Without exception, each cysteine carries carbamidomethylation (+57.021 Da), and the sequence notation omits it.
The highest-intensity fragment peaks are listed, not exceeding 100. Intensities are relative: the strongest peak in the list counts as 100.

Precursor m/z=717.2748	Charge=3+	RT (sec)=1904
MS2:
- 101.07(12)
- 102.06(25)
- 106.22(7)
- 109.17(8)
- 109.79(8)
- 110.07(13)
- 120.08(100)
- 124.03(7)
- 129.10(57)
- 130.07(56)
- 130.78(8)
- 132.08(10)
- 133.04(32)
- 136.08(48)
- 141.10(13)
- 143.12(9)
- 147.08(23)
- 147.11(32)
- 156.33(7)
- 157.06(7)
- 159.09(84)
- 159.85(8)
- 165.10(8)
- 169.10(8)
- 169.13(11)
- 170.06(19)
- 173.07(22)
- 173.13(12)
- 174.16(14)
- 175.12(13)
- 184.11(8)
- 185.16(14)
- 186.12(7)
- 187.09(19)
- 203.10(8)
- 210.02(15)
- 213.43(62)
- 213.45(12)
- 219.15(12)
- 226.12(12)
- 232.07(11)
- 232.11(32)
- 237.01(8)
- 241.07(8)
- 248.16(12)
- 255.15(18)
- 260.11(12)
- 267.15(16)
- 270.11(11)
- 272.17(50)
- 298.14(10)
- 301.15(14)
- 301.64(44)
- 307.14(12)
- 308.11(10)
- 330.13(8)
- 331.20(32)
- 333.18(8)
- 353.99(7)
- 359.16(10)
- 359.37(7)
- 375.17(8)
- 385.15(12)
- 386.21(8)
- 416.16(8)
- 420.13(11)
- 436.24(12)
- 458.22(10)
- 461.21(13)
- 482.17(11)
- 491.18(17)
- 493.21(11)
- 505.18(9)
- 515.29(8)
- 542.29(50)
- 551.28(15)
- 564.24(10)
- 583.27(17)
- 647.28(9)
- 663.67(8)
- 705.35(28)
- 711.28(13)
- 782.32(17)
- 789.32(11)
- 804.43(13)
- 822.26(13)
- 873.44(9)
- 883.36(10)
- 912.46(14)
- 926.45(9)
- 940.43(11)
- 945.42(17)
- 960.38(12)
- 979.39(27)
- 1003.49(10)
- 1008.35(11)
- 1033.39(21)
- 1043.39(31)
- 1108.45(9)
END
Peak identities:
y1 +K 147.11
y3 +EG 333.18
y4 +C 493.21
y5 +A 564.24
y6 +M(ox) 711.28
y7 +A 782.32
y8 +T 883.36
y9 +C 1043.39
b2 +CV 260.11
b3 +C 420.13
b4 +A 491.18
b7 +CGN 822.26
b8 +W 1008.35
y1-H2O 129.10
y2-H2O 186.12
y6-CH4SO 647.28
y9-CH4SO 979.39
a1 133.04
a2 232.11
imm E 102.06
imm W 159.09
ID: CVCACGNWVCTAM(ox)ACEGK
Posterior probability: 99%
Calculated mass: 2148.7978 Da | Explained intensity: 27% | Backbone bonds with an ion: 13 of 17

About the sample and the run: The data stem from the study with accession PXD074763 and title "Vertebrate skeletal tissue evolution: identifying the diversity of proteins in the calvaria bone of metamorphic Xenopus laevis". Organism(s): Xenopus laevis. The sample: material: calvaria bone (frontoparietal); time: stage NF60 (metamorphic tadpole). The proteins underwent trypsin digestion. Spectra were acquired by HCD fragmentation; the instrument was Q Exactive HF-X.